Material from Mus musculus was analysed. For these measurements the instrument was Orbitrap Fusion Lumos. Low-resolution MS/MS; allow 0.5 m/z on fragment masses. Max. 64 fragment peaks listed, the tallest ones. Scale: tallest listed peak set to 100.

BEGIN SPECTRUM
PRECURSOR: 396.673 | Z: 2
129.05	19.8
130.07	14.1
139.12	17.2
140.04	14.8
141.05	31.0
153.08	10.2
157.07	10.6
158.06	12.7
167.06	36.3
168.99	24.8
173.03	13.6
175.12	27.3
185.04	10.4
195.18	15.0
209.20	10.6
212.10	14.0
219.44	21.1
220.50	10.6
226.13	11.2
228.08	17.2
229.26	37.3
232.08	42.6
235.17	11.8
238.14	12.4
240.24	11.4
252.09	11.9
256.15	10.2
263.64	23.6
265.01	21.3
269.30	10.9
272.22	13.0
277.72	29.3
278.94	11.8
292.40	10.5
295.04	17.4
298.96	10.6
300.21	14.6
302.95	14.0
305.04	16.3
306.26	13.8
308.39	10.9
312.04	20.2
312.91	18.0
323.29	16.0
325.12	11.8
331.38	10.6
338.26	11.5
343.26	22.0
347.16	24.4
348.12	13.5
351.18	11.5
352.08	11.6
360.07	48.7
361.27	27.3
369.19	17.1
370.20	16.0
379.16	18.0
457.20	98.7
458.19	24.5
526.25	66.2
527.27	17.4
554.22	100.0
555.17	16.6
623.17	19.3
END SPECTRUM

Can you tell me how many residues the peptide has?
It has 7 residues.

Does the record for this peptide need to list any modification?
Yes, phosphorylation on S3.

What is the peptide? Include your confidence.
1. APS(ph)PQGR (fairly high, 90%)

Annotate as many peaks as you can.
mz,ion
457.20,y_4
526.25,y_5-H3PO4
360.07,y_3
232.08,y_2
229.26,y_4++
141.05,a_2
175.12,y_1
168.99,b_2
458.19,y_4 isotope
527.27,y_5-H3PO4 isotope
238.14,b_3-H3PO4
157.07,y_1-H2O

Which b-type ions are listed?
b2.

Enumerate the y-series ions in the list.
y1, y2, y3 and y4.

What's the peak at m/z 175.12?
The ion at m/z 175.12 is y_1, corresponding to the last residue (R), charge 1+.